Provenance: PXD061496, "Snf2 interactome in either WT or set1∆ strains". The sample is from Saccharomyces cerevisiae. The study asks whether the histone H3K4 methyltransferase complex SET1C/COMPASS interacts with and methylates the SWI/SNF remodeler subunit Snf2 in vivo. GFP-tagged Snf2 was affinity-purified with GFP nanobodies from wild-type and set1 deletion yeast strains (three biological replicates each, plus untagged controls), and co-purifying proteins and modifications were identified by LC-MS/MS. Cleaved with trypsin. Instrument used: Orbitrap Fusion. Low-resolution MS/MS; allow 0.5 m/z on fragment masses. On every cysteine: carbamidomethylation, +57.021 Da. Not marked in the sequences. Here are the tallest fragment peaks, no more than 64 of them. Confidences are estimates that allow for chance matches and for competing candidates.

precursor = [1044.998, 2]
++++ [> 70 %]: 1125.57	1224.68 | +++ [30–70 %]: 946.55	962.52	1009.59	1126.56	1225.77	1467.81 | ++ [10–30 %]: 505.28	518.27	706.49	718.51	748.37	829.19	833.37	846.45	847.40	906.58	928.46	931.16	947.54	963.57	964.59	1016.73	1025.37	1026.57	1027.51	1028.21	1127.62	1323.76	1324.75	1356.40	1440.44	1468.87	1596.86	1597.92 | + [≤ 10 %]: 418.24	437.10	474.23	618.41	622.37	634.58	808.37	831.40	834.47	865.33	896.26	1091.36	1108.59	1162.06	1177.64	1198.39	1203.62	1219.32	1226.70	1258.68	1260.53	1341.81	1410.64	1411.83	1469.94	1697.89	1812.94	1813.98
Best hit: IYN(deam)TEGSVVYEDSLELEK - 95%
Modifications: deamidation on N3
Molecular formula: C92H141N19O36
Theoretical neutral mass: 2087.9787 Da
Bonds covered: 12 of 17
Protein match: Transcription regulatory protein SNF2 (SNF2, P22082)
Stretches of unproven order: I1-Y2, S13-L14, E15-K18
Matched peaks: 518.27 (y(4)+) | 622.37 (b(5)+) | 718.51 (y(6)+) | 748.37 (b(7)-H2O+) | 833.37 (y(7)+) | 834.47 (y(7)+ 13C) | 847.40 (b(8)-H2O+) | 865.33 (b(8)+) | 946.55 (b(9)-H2O+) | 962.52 (y(8)+) | 963.57 (y(8)+ 13C) | 964.59 (b(9)+) | 1108.59 (y(9)-NH3+) | 1125.57 (y(9)+) | 1126.56 (y(9)+ 13C) | 1127.62 (b(10)+) | 1224.68 (y(10)+) | 1225.77 (y(10)+ 13C) | 1323.76 (y(11)+) | 1324.75 (y(11)+ 13C) | 1410.64 (y(12)+) | 1411.83 (y(12)+ 13C) | 1467.81 (y(13)+) | 1468.87 (y(13)+ 13C) | 1596.86 (y(14)+) | 1597.92 (y(14)+ 13C) | 1697.89 (y(15)+) | 1812.94 (y(16)+)